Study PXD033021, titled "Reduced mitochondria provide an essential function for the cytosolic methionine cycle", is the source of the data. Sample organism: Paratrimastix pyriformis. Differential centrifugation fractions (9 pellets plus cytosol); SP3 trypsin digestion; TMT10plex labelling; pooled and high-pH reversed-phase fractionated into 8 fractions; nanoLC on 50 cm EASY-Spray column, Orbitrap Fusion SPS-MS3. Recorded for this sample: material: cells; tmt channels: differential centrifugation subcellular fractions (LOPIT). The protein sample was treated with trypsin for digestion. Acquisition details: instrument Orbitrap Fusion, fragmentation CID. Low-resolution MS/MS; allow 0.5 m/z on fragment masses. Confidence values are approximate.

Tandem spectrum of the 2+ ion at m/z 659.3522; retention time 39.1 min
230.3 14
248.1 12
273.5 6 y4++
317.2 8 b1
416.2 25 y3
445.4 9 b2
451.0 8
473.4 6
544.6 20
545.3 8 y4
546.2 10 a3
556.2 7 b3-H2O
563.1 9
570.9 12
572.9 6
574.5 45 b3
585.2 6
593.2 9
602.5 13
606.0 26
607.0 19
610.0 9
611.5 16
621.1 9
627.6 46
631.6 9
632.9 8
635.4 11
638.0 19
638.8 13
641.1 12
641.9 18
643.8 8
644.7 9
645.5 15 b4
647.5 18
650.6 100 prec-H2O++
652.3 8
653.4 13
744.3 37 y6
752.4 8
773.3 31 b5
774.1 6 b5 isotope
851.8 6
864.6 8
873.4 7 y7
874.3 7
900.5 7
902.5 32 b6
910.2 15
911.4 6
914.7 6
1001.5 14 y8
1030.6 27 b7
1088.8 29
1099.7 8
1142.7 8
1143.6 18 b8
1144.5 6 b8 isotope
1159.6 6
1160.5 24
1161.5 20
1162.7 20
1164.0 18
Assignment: [TMT6plex]-SQEAQEQIR
Est. probability: 0.99
Molecular formula: C51[13C]4H93N16[15N]O20
Mass error: +0.8 ppm
Intensity explained: 41%
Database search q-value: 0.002
Observed mass: 1316.690 Da
Order not fixed by the main ion series: none